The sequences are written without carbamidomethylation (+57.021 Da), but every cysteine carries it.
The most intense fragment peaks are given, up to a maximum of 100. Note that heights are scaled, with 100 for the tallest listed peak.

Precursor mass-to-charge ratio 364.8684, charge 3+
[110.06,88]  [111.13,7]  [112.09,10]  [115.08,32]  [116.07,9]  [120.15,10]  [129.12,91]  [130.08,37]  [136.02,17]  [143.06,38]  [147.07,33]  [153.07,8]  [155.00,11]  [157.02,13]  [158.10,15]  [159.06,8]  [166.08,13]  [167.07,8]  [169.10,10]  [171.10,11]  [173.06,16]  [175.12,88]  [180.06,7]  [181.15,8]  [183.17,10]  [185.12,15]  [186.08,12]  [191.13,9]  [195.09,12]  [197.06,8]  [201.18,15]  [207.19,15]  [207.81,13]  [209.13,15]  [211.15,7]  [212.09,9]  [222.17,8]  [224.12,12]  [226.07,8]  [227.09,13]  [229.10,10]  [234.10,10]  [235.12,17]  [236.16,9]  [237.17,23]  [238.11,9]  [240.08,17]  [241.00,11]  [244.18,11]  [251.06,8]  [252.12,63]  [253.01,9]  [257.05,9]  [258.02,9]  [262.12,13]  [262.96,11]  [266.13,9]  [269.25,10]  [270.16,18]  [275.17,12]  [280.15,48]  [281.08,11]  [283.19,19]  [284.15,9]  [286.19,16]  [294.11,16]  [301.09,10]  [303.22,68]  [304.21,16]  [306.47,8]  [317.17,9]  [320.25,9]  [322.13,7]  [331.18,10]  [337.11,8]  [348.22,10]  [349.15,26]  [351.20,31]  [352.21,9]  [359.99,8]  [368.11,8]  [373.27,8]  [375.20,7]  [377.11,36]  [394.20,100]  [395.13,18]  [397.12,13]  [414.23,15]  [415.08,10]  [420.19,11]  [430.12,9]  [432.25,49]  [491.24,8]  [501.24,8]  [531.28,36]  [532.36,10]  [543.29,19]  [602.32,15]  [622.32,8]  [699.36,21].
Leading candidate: [Carbamyl]-VHNPAVEKR, 0.85; else other, 0.15
Modified residues: carbamylation on the N-terminus | Elemental formula: C46H77N17O14 | Theoretical neutral mass: 1091.5836 Da | Error: -0.2 ppm | Matched intensity: 44% | Bonds covered: 8 of 8 | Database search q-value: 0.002 | Source protein: 5-methyltetrahydropteroyltriglutamate--homocysteine methyltransferase (metE, Q8X8L5) | Location: 387-395 | Measured neutral mass: 1091.583 Da
Fragment ions: 110.06 (imm. H), 115.08 (a1), 143.06 (b1), 158.10 (y1-NH3), 175.12 (y1), 252.12 (a2), 262.12 (b2-H2O), 280.15 (b2), 286.19 (y2-NH3), 303.22 (y2), 322.13 (b6-H2O^2), 331.18 (b6^2), 377.11 (b3-NH3), 394.20 (b3), 395.13 (b3 iso1), 414.23 (y3-H2O), 432.25 (y3), 491.24 (b4), 531.28 (y4), 532.36 (y4 iso1), 602.32 (y5), 699.36 (y6)

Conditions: Sample source (organism): Escherichia coli. Recorded for this sample: material: cells. For digestion, trypsin was used. Acquisition instrument: Orbitrap Fusion Lumos. The fragment scans are low resolution (about ±0.5 m/z).